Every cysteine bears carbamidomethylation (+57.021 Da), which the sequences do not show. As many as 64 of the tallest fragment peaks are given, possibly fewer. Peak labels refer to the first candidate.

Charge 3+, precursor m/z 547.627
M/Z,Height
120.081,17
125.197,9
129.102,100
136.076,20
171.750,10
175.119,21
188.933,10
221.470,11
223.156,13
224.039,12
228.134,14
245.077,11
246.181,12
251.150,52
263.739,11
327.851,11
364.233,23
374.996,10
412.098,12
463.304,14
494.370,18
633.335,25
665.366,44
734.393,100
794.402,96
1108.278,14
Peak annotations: 246.181 (y2), 633.335 (y5), 734.393 (y6), 251.150 (b2), 364.233 (b3), 463.304 (b4), 665.366 (b6), 794.402 (b7), 129.102 (y1-H2O), 223.156 (a2), 228.134 (VQ internal), 245.077 (DE internal)
Putative peptide: HLLVSDEITCVQVK (confident, 99%)
Modified residues: only the fixed ones
Molecular formula: C71H121N19O23S
Monoisotopic mass: 1639.8603 Da
Matched intensity: 73%
Bonds covered: 8 of 13
Source protein: PUA domain containing protein (NVIE_005300, A0A060HMC6)
Location: 26-39
Species: Nitrososphaera viennensis
Stretches of unproven order: H1-L2, S5-D6, C10-Q12, V13-K14

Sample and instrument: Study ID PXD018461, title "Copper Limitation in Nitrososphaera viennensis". The analysed material came from Nitrososphaera viennensis EN76. Experimental condition: strain: EN76; material: cells; treatment: copper limitation (TETA chelator); time: 13 days; extract: TRIzol protein extract. Proteolysis: trypsin. Analysis was carried out on Q Exactive Plus. Fragments with a clear isotope pattern were recalculated as singly charged ions.